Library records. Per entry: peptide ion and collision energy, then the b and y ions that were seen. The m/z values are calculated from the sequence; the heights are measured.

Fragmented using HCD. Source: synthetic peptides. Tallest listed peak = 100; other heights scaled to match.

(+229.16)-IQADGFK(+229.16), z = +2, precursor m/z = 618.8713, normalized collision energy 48
343.25=100 <b1>
376.28=59 <y1>
471.31=50 <b2>
523.34=9 <y2>
542.35=8 <b3>
580.37=44 <y3>
657.38=27 <b4>
695.39=8 <y4>
714.40=8 <b5>
766.43=8 <y5>
861.47=2 <b6>
894.49=4 <y6>

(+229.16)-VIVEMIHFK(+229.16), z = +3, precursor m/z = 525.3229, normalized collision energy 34
329.24=6 <b1>
330.71=75 <y3 2+>
376.28=35 <y1>
387.25=6 <y4 2+>
442.32=10 <b2>
452.77=5 <y5 2+>
517.29=2 <y6 2+>
523.34=100 <y2>
526.31=18 <b7 2+>
541.39=12 <b3>
566.82=1 <y7 2+>
599.85=3 <b8 2+>
623.36=2 <y8 2+>
660.40=43 <y3>
670.43=51 <b4>
773.49=8 <y4>
801.47=53 <b5>
904.53=1 <y5>
914.56=30 <b6>

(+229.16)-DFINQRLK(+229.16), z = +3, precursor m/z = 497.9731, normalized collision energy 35
245.18=2 <y2 2+>
323.23=8 <y3 2+>
345.20=60 <b1>
376.28=82 <y1>
387.26=9 <y4 2+>
444.28=6 <y5 2+>
489.36=86 <y2>
492.27=100 <b2>
500.83=9 <y6 2+>
502.28=36 <b6 2+>
558.82=5 <b7 2+>
574.36=98 <y7 2+>
605.35=56 <b3>
719.39=39 <b4>
773.52=2 <y4>
847.45=12 <b5>
887.56=5 <y5>
1000.65=2 <y6>

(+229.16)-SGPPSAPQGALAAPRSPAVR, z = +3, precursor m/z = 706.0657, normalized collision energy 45
175.12=96 <y1>
274.19=5 <y2>
317.20=51 <b1>
345.22=3 <y3>
374.22=100 <b2>
391.74=7 <y7 2+>
427.25=3 <y8 2+>
442.28=25 <y4>
462.77=3 <y9 2+>
471.28=24 <b3>
519.31=3 <y10 2+>
529.31=22 <y5>
554.83=2 <y11 2+>
583.34=4 <y12 2+>
647.37=3 <y13 2+>
655.36=72 <b5>
695.90=18 <y14 2+>
726.40=91 <b6>
731.42=7 <y15 2+>
774.93=5 <y16 2+>
782.46=6 <y7>
794.44=4 <b15 2+>
823.45=11 <b7>
853.50=3 <y8>
871.99=6 <y18 2+>
900.50=5 <y19 2+>
922.00=1 <b18 2+>
924.54=4 <y9>
951.51=3 <b8>
971.54=2 <b19 2+>
1008.53=5 <b9>
1037.62=2 <y10>
1079.57=6 <b10>
1108.66=1 <y11>
1165.68=3 <y12>
1192.65=2 <b11>
1263.69=1 <b12>
1293.74=2 <y13>
1390.79=8 <y14>
1461.83=1 <y15>
1548.86=1 <y16>
1587.88=1 <b15>
1645.91=1 <y17>

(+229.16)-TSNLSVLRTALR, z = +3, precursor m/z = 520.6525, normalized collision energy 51
175.12=87 <y1>
288.20=7 <y2>
331.22=26 <b1>
359.24=8 <y3>
365.24=9 <y6 2+>
414.77=1 <y7 2+>
418.25=40 <b2>
460.29=22 <y4>
532.29=100 <b3>
550.83=3 <b8 2+>
601.36=2 <b9 2+>
615.37=2 <y11 2+>
616.39=1 <y5>
645.38=23 <b4>
732.41=22 <b5>
831.48=4 <b6>
944.56=2 <b7>
1201.71=2 <b9>

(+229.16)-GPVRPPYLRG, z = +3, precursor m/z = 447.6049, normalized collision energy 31
232.14=1 <y2>
287.19=18 <b1>
303.17=6 <y5 2+>
320.21=98 <b4 2+>
345.22=3 <y3>
351.70=40 <y6 2+>
368.74=7 <b5 2+>
384.24=4 <b2>
417.26=1 <b6 2+>
429.75=1 <y7 2+>
483.31=23 <b3>
498.80=28 <b7 2+>
508.29=6 <y4>
527.81=8 <y9 2+>
555.34=21 <b8 2+>
605.34=32 <y5>
639.41=4 <b4>
702.39=100 <y6>

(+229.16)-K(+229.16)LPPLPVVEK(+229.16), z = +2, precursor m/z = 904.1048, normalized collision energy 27
376.28=39 <y1>
505.32=12 <y2>
554.35=6 <y8 2+>
587.43=49 <b1>
604.39=9 <y3>
700.51=100 <b2>
716.47=8 <b9 2+>
797.56=3 <b3>
800.51=21 <y5>
1007.70=13 <b5>
1010.64=6 <y7>
1107.70=93 <y8>
1203.82=4 <b7>
1220.78=20 <y9>
1302.89=7 <b8>
1431.93=11 <b9>

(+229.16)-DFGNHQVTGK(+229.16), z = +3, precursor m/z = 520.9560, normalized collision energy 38
267.68=4 <y3 2+>
345.20=17 <b1>
376.28=17 <y1>
400.70=66 <b5 2+>
433.30=50 <y2>
449.77=4 <y6 2+>
464.73=57 <b6 2+>
492.27=8 <b2>
514.26=4 <b7 2+>
534.34=100 <y3>
549.29=13 <b3>
633.41=53 <y4>
663.33=73 <b4>
761.47=8 <y5>
800.39=16 <b5>

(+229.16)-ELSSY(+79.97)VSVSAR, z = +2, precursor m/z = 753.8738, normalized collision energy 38
175.12=89 <y1>
246.16=24 <y2>
333.19=52 <y3>
359.21=100 <b1>
432.26=14 <y4>
472.30=45 <b2>
519.29=17 <y5>
559.33=30 <b3>
618.36=13 <y6>
646.36=24 <b4>
861.39=7 <y7>
889.39=26 <b5>
948.42=12 <y8>
988.46=16 <b6>
1035.45=27 <y9>
1075.49=12 <b7>
1148.53=24 <y10>
1174.56=4 <b8>
1261.59=2 <b9>
1332.63=13 <b10>

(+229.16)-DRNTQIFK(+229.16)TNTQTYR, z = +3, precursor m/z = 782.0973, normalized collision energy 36
175.12=100 <y1>
251.15=4 <b2 2+>
308.17=5 <b3 2+>
338.18=15 <y2>
345.20=28 <b1>
358.70=7 <b4 2+>
422.73=11 <b5 2+>
439.23=9 <y3>
479.27=7 <b6 2+>
501.30=13 <b2>
552.80=7 <b7 2+>
567.29=7 <y4>
615.34=5 <b3>
620.85=10 <y8 2+>
668.34=12 <y5>
694.38=21 <y9 2+>
731.43=16 <b8 2+>
750.92=9 <y10 2+>
814.95=9 <y11 2+>
838.98=13 <b10 2+>
844.45=9 <b5>
865.48=10 <y12 2+>
883.43=16 <y7>
889.50=7 <b11 2+>
922.50=18 <y13 2+>
953.53=15 <b12 2+>
1000.55=8 <y14 2+>
1004.05=5 <b13 2+>
1085.59=77 <b14 2+>
1104.60=4 <b7>

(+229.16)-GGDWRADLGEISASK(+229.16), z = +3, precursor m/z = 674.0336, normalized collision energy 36
376.28=27 <y1>
401.21=4 <b5 2+>
459.24=92 <b3>
463.31=19 <y2>
494.25=38 <b7 2+>
534.34=15 <y3>
621.38=35 <y4>
643.82=23 <b10 2+>
645.32=8 <b4>
700.36=8 <b11 2+>
734.46=15 <y5>
743.88=8 <b12 2+>
781.43=100 <y12 2+>
863.50=4 <y6>
920.53=12 <y7>
1033.61=19 <y8>
1219.67=4 <y10>

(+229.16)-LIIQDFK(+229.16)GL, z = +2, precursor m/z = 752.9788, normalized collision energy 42
343.25=100 <b1>
456.34=61 <b2>
546.38=15 <y3>
569.42=21 <b3>
658.92=3 <b7 2+>
687.43=2 <b8 2+>
693.45=29 <y4>
697.48=8 <b4>
808.48=9 <y5>
812.51=23 <b5>
936.54=10 <y6>
959.58=4 <b6>
1049.62=9 <y7>
1162.70=7 <y8>